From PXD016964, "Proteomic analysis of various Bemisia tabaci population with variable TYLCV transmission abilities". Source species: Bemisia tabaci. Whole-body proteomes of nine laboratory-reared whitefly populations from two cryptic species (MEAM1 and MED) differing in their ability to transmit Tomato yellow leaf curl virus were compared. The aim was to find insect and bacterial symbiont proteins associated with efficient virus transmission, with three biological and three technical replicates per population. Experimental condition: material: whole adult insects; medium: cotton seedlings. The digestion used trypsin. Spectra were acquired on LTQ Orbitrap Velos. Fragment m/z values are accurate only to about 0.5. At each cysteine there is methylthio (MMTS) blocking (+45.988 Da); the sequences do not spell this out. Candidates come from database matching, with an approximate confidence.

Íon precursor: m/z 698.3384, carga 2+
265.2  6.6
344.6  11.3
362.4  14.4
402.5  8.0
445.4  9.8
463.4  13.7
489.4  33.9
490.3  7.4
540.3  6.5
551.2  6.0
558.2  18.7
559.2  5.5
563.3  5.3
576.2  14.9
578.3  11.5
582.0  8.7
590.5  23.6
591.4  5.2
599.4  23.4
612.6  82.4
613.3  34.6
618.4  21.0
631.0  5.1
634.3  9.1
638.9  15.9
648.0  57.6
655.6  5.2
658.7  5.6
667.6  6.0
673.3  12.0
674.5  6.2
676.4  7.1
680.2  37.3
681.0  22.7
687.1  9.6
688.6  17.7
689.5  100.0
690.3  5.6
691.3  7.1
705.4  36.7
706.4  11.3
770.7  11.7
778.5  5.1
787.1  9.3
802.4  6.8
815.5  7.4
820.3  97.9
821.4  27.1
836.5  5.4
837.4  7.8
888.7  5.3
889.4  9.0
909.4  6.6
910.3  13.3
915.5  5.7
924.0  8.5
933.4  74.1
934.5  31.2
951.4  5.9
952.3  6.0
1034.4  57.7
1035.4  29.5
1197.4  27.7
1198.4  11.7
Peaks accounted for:
| m/z | ion |
|---|---|
| 362.4 | b(3) |
| 445.4 | b(4)-H2O |
| 463.4 | b(4) |
| 489.4 | y(4) |
| 490.3 | y(4) M+1 |
| 558.2 | b(5)-H2O |
| 559.2 | b(5)-H2O M+1 |
| 576.2 | b(5) |
| 590.5 | y(10)-H2O++ |
| 599.4 | y(10)++ |
| 618.4 | y(5) |
| 638.9 | y(11)-H2O++ |
| 648.0 | y(11)++ |
| 673.3 | b(6)-H2O |
| 674.5 | b(6)-H2O M+1 |
| 689.5 | precursor-H2O++ |
| 691.3 | b(6) |
| 705.4 | y(6) |
| 706.4 | y(6) M+1 |
| 778.5 | b(7) |
| 802.4 | y(7)-H2O |
| 820.3 | y(7) |
| 821.4 | y(7) M+1 |
| 889.4 | b(8)-H2O |
| 915.5 | y(8)-H2O |
| 933.4 | y(8) |
| 934.5 | y(8) M+1 |
| 1034.4 | y(9) |
| 1035.4 | y(9) M+1 |
| 1197.4 | y(10) |
| 1198.4 | y(10) M+1 |
Best match: TPYTLDSESLNR
Posterior probability: 0.99
Mods: none; Elemental formula: C59H94N16O23; Monoisotopic mass: 1394.6678 Da; Mass error: -4.0 ppm; Cleavages seen: 8 of 11; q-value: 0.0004; Protein: Uncharacterized protein (BEMITA_LOCUS10394, A0A9P0AHN8); Protein's organism: Bemisia tabaci; Order not shown by the fragments: S9-R12